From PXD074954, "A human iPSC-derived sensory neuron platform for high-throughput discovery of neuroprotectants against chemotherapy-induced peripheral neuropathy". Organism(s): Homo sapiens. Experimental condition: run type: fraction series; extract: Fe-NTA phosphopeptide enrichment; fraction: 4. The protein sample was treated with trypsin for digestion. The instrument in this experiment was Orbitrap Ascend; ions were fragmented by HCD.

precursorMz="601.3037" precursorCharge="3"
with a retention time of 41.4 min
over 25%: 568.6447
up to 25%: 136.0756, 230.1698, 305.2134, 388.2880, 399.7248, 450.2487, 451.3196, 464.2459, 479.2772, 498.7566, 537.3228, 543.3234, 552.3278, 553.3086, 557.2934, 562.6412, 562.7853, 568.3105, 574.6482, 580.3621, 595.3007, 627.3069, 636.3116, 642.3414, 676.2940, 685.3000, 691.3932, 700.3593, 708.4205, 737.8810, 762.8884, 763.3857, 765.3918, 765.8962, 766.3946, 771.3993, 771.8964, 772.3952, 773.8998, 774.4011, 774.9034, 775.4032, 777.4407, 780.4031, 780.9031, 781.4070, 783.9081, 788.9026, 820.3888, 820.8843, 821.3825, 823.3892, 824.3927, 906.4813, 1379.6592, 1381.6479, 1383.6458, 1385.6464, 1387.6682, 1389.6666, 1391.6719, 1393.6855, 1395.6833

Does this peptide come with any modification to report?
Yes. What should be reported: a TMTpro tag on the N-terminus, phosphorylation on S6 and a TMTpro tag on K9.

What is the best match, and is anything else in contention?
[TMTpro]-SSYRES[Phospho]QEK[TMTpro] 99%

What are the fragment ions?
* 451.3196 = y1
* 580.3621 = y2
* 708.4205 = y3
* 479.2772 = b2
* 642.3414 = b3
* 399.7248 = b4(2+)
* 464.2459 = b5(2+)
* 676.2940 = b8(2+)
* 691.3932 = y3-NH3
* 777.4407 = y4-H3PO4
* 906.4813 = y5-H3PO4
* 498.7566 = b6-H3PO4(2+)
* 562.7853 = b7-H3PO4(2+)
* 627.3069 = b8-H3PO4(2+)
* 568.6447 = p-H3PO4(3+)
* 595.3007 = p-H2O(3+)
* 136.0756 = imm. Y
* 305.2134 = intact tag

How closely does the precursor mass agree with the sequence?
The deviation from the calculated m/z of 601.3041 is -0.6 ppm.